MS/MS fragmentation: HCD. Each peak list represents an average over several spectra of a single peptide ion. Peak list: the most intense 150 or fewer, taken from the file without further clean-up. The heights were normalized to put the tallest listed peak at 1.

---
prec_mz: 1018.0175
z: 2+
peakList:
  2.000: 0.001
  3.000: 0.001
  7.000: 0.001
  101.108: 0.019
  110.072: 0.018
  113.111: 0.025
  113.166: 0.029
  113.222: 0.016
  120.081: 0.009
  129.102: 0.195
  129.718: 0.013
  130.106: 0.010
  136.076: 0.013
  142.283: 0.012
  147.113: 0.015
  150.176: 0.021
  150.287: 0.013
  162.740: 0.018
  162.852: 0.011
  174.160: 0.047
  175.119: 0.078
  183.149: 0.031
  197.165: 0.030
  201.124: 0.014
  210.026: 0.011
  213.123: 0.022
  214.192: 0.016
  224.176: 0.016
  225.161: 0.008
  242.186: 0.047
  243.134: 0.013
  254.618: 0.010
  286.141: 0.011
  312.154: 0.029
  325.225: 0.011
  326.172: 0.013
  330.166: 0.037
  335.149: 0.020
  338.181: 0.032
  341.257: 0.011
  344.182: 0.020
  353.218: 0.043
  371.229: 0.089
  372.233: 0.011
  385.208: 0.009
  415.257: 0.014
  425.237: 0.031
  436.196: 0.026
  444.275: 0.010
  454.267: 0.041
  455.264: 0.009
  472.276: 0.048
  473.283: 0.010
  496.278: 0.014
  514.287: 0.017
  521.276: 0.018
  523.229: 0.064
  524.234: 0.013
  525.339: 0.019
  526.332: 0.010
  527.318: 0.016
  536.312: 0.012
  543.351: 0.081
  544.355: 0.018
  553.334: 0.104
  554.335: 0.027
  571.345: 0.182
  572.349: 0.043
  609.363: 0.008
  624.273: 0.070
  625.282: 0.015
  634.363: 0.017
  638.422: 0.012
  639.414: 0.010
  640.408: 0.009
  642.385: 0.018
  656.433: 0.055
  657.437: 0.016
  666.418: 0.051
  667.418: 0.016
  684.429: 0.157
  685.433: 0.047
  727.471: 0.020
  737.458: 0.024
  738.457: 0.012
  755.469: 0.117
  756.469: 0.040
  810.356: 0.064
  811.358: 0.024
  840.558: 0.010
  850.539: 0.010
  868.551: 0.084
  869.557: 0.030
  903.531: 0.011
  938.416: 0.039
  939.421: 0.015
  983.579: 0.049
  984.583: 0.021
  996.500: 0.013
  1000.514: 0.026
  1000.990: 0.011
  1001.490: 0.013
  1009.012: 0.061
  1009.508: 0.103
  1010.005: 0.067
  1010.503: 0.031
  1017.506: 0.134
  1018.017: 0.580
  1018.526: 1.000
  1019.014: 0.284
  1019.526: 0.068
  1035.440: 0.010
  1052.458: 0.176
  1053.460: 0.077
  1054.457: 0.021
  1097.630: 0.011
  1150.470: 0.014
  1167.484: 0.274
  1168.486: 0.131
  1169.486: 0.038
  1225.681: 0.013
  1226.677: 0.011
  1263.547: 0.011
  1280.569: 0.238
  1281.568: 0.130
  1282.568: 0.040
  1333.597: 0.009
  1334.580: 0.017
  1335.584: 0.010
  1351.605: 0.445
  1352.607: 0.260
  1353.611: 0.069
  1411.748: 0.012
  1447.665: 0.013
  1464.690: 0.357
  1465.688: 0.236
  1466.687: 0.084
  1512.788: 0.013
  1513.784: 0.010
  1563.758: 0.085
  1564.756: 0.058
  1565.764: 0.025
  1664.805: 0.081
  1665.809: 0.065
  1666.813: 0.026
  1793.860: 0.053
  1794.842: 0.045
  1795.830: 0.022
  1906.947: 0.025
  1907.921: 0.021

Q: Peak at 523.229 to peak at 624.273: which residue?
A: Spacing 101.044 -> threonine (T), residue mass 101.048.

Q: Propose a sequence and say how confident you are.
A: {"KLETVIAIDNQWTSTC(cam)R": "high"}

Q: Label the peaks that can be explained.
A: y(1) = 175.119 | y(2) = 335.149 | y(3) = 436.196 | y(4) = 523.229 | y(5) = 624.273 | y(6) = 810.356 | y(7) = 938.416 | y(8) = 1052.458 | y(9) = 1167.484 | y(10) = 1280.569 | y(11) = 1351.605 | y(12) = 1464.690 | y(13) = 1563.758 | y(14) = 1664.805 | y(15) = 1793.860 | y(16) = 1906.947 | b(2) = 242.186 | b(3) = 371.229 | b(4) = 472.276 | b(5) = 571.345 | b(6) = 684.429 | b(7) = 755.469 | b(8) = 868.551 | b(9) = 983.579 | b(10) = 1097.630 | b(11) = 1225.681 | b(12) = 1411.748 | y(8)-NH3 = 1035.440 | y(10)-NH3 = 1263.547 | y(11)-H2O = 1333.597 | y(11)-NH3 = 1334.580 | y(12)-NH3 = 1447.665 | b(2)-H2O = 224.176 | b(2)-NH3 = 225.161 | b(3)-H2O = 353.218 | b(4)-H2O = 454.267 | b(5)-H2O = 553.334 | b(6)-H2O = 666.418 | b(7)-H2O = 737.458 | b(8)-H2O = 850.539 | a(1) = 101.108 | a(2) = 214.192 | a(4) = 444.275 | a(5) = 543.351 | a(6) = 656.433 | a(7) = 727.471 | a(8) = 840.558 | precursor-H2O++ = 1009.012 | precursor-NH3++ = 1009.508 | precursor++ = 1018.017 | int. TV = 201.124 | int. LE = 243.134 | int. ETV-H2O = 312.154 | int. LET-H2O = 326.172 | int. ETV = 330.166 | int. LET = 344.182 | b(3) isotope = 372.233 | b(4)-H2O isotope = 455.264 | b(4) isotope = 473.283 | y(4) isotope = 524.234 | a(5) isotope = 544.355 | b(5)-H2O isotope = 554.335 | b(5) isotope = 572.349 | y(5) isotope = 625.282 | a(6) isotope = 657.437 | b(6)-H2O isotope = 667.418 | b(6) isotope = 685.433 | b(7)-H2O isotope = 738.457 | b(7) isotope = 756.469 | y(6) isotope = 811.358 | b(8) isotope = 869.557 | y(7) isotope = 939.421 | b(9) isotope = 984.583 | precursor-NH3++ isotope = 1010.005 | precursor-NH3++ 2nd isotope = 1010.503 | precursor++ isotope = 1018.526 | precursor++ 2nd isotope = 1019.014 | precursor++ 3rd isotope = 1019.526 | y(8) isotope = 1053.460 | y(8) 2nd isotope = 1054.457 | y(9) isotope = 1168.486 | y(9) 2nd isotope = 1169.486 | b(11) isotope = 1226.677 | y(10) isotope = 1281.568 | y(10) 2nd isotope = 1282.568 | y(11)-NH3 isotope = 1335.584 | y(11) isotope = 1352.607 | y(11) 2nd isotope = 1353.611 | y(12) isotope = 1465.688 | y(12) 2nd isotope = 1466.687 | y(13) isotope = 1564.756 | y(13) 2nd isotope = 1565.764 | y(14) isotope = 1665.809 | y(14) 2nd isotope = 1666.813 | y(15) isotope = 1794.842 | y(15) 2nd isotope = 1795.830 | y(16) isotope = 1907.921

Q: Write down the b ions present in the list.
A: b2, b3, b4, b5, b6, b7, b8, b9, b10, b11 and b12.